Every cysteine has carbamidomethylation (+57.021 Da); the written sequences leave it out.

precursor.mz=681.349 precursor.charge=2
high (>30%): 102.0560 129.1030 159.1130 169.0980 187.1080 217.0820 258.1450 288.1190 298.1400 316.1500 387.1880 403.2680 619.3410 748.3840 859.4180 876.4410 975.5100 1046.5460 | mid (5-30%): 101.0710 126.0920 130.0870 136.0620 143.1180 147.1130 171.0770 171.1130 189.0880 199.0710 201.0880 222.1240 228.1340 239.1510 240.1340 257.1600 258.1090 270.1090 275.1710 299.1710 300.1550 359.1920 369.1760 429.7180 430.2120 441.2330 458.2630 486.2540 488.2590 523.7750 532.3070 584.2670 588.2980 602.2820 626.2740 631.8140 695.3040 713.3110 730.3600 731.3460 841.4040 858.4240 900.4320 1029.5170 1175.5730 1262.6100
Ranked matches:
1) VSEAVQESEKQK [0.99]
PTMs: none
Elemental formula: C56H96N16O23
Explained intensity: 88%
Cleavages seen: 11 of 11
Protein match: Valine--tRNA ligase, mitochondrial (cyt-20, P28350)
Species: Neurospora crassa
Measured neutral mass: 1360.683 Da
Peak assignments:
101.0710  imm Q
102.0560  imm E
129.1030  y1-H2O+
130.0870  y1-NH3+
143.1180  AV-CO internal
147.1130  y1+
159.1130  a2+
169.0980  b2-H2O+
171.1130  AV internal
187.1080  b2+
189.0880  SE-CO internal
199.0710  SE-H2O internal
201.0880  EA internal
217.0820  SE internal
228.1340  VQ internal
257.1600  y2-H2O+
258.1090  QE internal
258.1450  y2-NH3+
270.1090  SEA-H2O internal
275.1710  y2+
288.1190  SEA internal
298.1400  b3-H2O+
299.1710  AVQ internal
300.1550  EAV internal
316.1500  b3+
359.1920  a4+
369.1760  b4-H2O+
387.1880  b4+
403.2680  y3+
429.7180  y7-H2O++
430.2120  y7-NH3++
458.2630  a5+
486.2540  b5+
488.2590  y8++
523.7750  y9++
532.3070  y4+
588.2980  y10++
619.3410  y5+
631.8140  y11++
748.3840  y6+
858.4240  y7-H2O+
859.4180  y7-NH3+
876.4410  y7+
975.5100  y8+
1029.5170  y9-NH3+
1046.5460  y9+
1262.6100  y11+

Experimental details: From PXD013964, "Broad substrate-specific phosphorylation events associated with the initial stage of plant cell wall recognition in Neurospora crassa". In terms of species, the sample is from Neurospora crassa. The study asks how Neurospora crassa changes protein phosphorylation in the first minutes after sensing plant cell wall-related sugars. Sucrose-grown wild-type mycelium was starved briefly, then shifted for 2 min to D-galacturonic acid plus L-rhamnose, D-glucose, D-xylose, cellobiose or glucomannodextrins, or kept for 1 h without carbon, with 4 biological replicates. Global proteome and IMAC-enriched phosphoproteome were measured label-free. Sample details: strain: FGSC 2489; genotype: wild type; medium: Vogel's salts, pre-grown on 2% sucrose; treatment: D-galacturonic acid + L-rhamnose; dose: 1 mM each; time: 2 minute. The digestion used trypsin. Measurements were performed with Q Exactive as the instrument.